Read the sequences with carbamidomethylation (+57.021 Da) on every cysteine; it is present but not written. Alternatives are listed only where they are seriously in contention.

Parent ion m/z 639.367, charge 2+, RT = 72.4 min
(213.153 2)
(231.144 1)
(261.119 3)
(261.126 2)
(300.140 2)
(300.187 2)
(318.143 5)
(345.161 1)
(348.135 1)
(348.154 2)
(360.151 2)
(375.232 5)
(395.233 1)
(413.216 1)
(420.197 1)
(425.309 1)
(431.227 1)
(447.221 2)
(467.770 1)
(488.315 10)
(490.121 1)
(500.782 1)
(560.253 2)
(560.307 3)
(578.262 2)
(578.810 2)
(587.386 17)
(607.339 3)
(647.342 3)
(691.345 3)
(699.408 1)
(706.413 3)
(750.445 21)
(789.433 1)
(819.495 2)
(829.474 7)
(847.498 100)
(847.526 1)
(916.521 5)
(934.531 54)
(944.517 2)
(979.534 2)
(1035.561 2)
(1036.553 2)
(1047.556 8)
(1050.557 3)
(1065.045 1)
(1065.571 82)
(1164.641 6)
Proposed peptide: IVMSPYVLSIR
Confidence in the match: secure, 99%
Modifications: none; Molecular formula: C59H100N14O15S; Intensity explained: 84%; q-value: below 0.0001; Measured neutral mass: 1276.719 Da
Peak annotations: 348.154 -> int SPY, 375.232 -> y3, 413.216 -> b4-H2O, 431.227 -> b4, 447.221 -> int SPYV, 467.770 -> y8++, 488.315 -> y4, 560.307 -> int PYVLS, 587.386 -> y5, 691.345 -> b6, 750.445 -> y6, 847.498 -> y7, 916.521 -> y8-H2O, 934.531 -> y8, 1047.556 -> y9-H2O, 1065.571 -> y9, 1164.641 -> y10

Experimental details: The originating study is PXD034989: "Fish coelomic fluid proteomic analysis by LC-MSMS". Peptides were generated by digestion with trypsin. Spectra from timsTOF Pro.